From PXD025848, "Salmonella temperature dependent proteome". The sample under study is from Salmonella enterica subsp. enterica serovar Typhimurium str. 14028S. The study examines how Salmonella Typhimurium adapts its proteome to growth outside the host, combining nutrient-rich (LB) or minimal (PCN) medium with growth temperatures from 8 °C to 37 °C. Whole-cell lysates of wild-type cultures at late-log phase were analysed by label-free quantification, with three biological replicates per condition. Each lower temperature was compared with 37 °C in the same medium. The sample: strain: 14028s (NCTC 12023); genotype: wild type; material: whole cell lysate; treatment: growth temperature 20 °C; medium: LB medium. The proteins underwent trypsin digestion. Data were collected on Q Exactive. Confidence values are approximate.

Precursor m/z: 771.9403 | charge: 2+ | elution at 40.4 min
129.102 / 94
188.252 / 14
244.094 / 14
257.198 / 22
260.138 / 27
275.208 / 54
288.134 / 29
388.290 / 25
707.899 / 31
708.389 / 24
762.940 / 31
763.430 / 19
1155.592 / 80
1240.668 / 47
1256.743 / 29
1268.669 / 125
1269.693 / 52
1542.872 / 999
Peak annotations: {"275.21": "y2 +KK", "388.29": "y3 +I", "288.13": "b2 +TW", "1155.59": "b11", "1268.67": "b12 +I", "129.10": "y1-H2O", "257.20": "y2-H2O", "260.14": "a2", "762.94": "precursor-H2O++", "763.43": "precursor-NH3++", "1542.87": "precursor"}
Suggested sequence: TWTGQGRTPAVIKK [weak]
Measured neutral mass: 1541.866 Da